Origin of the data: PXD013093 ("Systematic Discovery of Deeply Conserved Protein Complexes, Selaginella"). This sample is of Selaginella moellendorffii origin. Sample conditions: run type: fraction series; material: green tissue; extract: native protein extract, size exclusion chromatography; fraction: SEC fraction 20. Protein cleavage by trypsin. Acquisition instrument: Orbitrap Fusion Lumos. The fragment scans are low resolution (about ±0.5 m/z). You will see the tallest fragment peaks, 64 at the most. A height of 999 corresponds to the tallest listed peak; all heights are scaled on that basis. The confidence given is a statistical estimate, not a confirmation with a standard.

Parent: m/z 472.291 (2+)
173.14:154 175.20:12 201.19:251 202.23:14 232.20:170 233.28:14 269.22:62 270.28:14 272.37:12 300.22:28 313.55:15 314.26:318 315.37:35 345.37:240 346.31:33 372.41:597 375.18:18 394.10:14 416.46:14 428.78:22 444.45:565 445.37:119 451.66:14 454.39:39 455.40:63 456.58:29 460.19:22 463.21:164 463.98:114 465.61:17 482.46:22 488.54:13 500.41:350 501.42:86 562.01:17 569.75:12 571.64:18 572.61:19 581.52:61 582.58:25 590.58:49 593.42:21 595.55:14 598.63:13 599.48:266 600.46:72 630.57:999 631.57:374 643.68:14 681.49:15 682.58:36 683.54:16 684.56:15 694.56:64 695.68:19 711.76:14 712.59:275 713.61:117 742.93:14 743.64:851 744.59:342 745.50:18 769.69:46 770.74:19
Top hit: SLLWVLGR (prob. 0.99)
Calculated mass: 942.5651 Da | Share of listed intensity explained: 88% | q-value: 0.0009 | Measured neutral mass: 942.567 Da | Order not shown by the fragments: S1-L2
Labelled peaks:
173.14 154 a2
175.20 12 ?
201.19 251 b2
202.23 14 ?
232.20 170 y2
233.28 14 ?
269.22 62 ?
270.28 14 ?
272.37 12 ?
300.22 28 ?
313.55 15 ?
314.26 318 b3
315.37 35 ?
345.37 240 y3
346.31 33 ?
372.41 597 y6(2+)
375.18 18 ?
394.10 14 ?
416.46 14 ?
428.78 22 ?
444.45 565 y4
445.37 119 y4 isotope
451.66 14 ?
454.39 39 ?
455.40 63 ?
456.58 29 ?
460.19 22 ?
463.21 164 precursor-H2O(2+)
463.98 114 ?
465.61 17 ?
482.46 22 b4-H2O
488.54 13 ?
500.41 350 b4
501.42 86 b4 isotope
562.01 17 ?
569.75 12 ?
571.64 18 ?
572.61 19 ?
581.52 61 b5-H2O
582.58 25 b5-H2O isotope
590.58 49 ?
593.42 21 ?
595.55 14 ?
598.63 13 ?
599.48 266 b5
600.46 72 b5 isotope
630.57 999 y5
631.57 374 y5 isotope
643.68 14 ?
681.49 15 ?
682.58 36 ?
683.54 16 ?
684.56 15 ?
694.56 64 b6-H2O
695.68 19 b6-H2O isotope
711.76 14 ?
712.59 275 b6
713.61 117 b6 isotope
742.93 14 ?
743.64 851 y6
744.59 342 y6 isotope
745.50 18 ?
769.69 46 b7
770.74 19 b7 isotope